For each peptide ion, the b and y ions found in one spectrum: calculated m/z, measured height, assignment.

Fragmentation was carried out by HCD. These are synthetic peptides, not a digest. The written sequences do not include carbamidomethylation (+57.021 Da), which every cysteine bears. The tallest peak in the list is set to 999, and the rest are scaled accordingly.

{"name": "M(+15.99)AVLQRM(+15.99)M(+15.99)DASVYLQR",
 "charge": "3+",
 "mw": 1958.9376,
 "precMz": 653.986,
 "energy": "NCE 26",
 "mass_to_charge": [175.119,219.080,318.148,416.262,431.232,431.717,562.748,579.325,598.267,641.783,678.393,701.334,765.364,821.906,836.462,871.440,906.958],
 "y": [14,295,461,34,55,28,65,182,103,22,75,162,274,999,93,490,114],
 "ann": ["y1+","b2+","b3+","y3+","b4+","b7++","b9++","y4+","b10++","b11++","y5+","y11++","y12++","y13++","y7+","y14++","y15++"]}

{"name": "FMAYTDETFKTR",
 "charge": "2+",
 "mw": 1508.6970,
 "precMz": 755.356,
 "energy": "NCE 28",
 "mass_to_charge": [175.119,276.167,279.116,350.153,391.214,404.262,448.727,499.251,513.217,551.330,580.783,614.264,616.301,652.378,681.822,729.291,781.420,896.447,997.495,1160.558,1231.595,1335.593,1362.636],
 "y": [72,108,822,699,10,88,11,132,58,109,383,27,926,179,368,27,265,457,999,574,939,18,47],
 "ann": ["y1+","y2+","b2+","b3+","y6++","y3+","y7++","y8++","b4+","y4+","y9++","b5+","y10++","y5+","y11++","b6+","y6+","y7+","y8+","y9+","y10+","b11+","y11+"]}

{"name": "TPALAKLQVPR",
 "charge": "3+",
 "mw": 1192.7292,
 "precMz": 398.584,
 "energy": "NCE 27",
 "mass_to_charge": [175.119,199.108,270.145,272.172,306.695,370.742,371.240,406.261,462.803,498.322,499.299,546.848,612.383,740.478,811.515],
 "y": [48,128,46,79,24,120,108,256,400,999,179,203,240,53,102],
 "ann": ["y1+","b2+","b3+","y2+","y5++","y6++","y3+","y7++","y8++","y9++","y4+","y10++","y5+","y6+","y7+"]}

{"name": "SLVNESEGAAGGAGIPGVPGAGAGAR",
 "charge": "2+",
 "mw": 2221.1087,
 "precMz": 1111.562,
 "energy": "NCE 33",
 "mass_to_charge": [175.119,201.123,246.156,300.192,303.178,374.215,414.235,431.236,502.273,543.277,559.295,630.309,656.347,755.416,759.352,812.437,816.373,887.411,909.490,958.448,1015.469,1022.574,1079.596,1143.528,1150.633,1200.549,1207.654,1264.676,1313.633,1335.713,1406.750,1463.771,1592.814,1679.846],
 "y": [36,54,7,24,24,14,22,53,14,50,15,8,719,21,13,30,22,32,999,26,11,32,138,11,42,18,72,196,9,142,38,107,28,38],
 "ann": ["y1+","b2+","y2+","b3+","y3+","y4+","b4+","y5+","y6+","b5+","y7+","b6+","y8+","y9+","b7+","y10+","b8+","b9+","y11+","b10+","b11+","y12+","y13+","b13+","y14+","b14+","y15+","y16+","b15+","y17+","y18+","y19+","y20+","y21+"]}

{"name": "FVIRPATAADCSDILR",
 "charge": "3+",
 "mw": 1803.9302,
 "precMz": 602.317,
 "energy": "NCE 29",
 "mass_to_charge": [175.119,247.144,258.668,288.203,307.195,342.713,360.228,382.192,393.237,401.287,428.756,439.705,464.274,475.224,510.743,516.314,521.788,561.266,603.346,645.311,645.319,684.419,702.832,723.362,763.377,779.904,785.467,829.438,856.504,878.404,927.541,949.441,1020.478,1042.568,1121.526,1202.599,1289.615,1289.631,1404.658],
 "y": [139,260,12,114,5,15,15,154,88,203,139,60,79,31,9,328,53,11,640,21,21,88,10,105,530,999,244,151,425,584,179,255,55,195,12,6,25,25,12],
 "ann": ["y1+","b2+","b4++","y2+","b5++","b6++","b3+","y6++","b7++","y3+","b8++","y7++","b9++","y8++","y9++","y4+","b10++","y10++","y5+","y12++","b12++","b6+","b13++","y13++","y6+","y14++","b7+","y15++","b8+","y7+","b9+","y8+","y9+","b10+","y10+","b11+","y12+","b12+","b13+"]}

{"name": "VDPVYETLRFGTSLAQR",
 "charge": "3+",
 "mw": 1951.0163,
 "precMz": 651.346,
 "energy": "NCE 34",
 "mass_to_charge": [175.119,215.103,312.155,374.215,487.299,518.288,574.830,625.354,675.378,689.875,732.400,771.407,820.941,869.468,879.468,917.461,926.981],
 "y": [65,51,34,12,7,17,23,122,14,195,26,999,285,466,35,6,56],
 "ann": ["y1+","b2+","b3+","y3+","y4+","y9++","y10++","y11++","y6+","y12++","y7+","y13++","y14++","y15++","y8+","b8+","y16++"]}

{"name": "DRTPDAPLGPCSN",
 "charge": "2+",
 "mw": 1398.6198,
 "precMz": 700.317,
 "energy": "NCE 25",
 "mass_to_charge": [133.061,220.093,272.135,373.183,377.180,380.123,433.722,462.233,470.236,477.176,510.759,534.198,585.263,590.774,634.290,642.804,647.282,656.300,744.334,753.353,815.372,866.437,923.458,930.399,1020.511,1027.451,1128.499,1180.542,1267.574],
 "y": [66,230,86,145,24,53,10,90,8,542,71,705,258,99,134,5,45,999,719,57,94,879,646,3,9,63,31,128,20],
 "ann": ["y1+","y2+","b2+","b3+","b7++","y3+","b8++","b9++","b4+","y4+","b10++","y5+","b5+","b11++","b12++","y12++","y6+","b6+","y7+","b7+","y8+","b8+","b9+","y9+","b10+","y10+","y11+","b11+","b12+"]}

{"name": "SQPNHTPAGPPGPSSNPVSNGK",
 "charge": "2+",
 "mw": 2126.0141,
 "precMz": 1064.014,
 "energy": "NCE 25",
 "mass_to_charge": [405.209,564.253,601.330,665.300,833.390,850.921,890.411,956.469,987.464,1140.564,1141.538,1237.617,1294.639,1462.729,1526.698,1563.776,1722.819],
 "y": [172,134,269,740,129,74,212,999,54,61,56,190,106,668,136,70,87],
 "ann": ["y4+","b5+","y6+","b6+","b8+","y18++","b9+","y20++","b10+","y12+","b12+","y13+","y14+","y16+","b16+","y17+","b18+"]}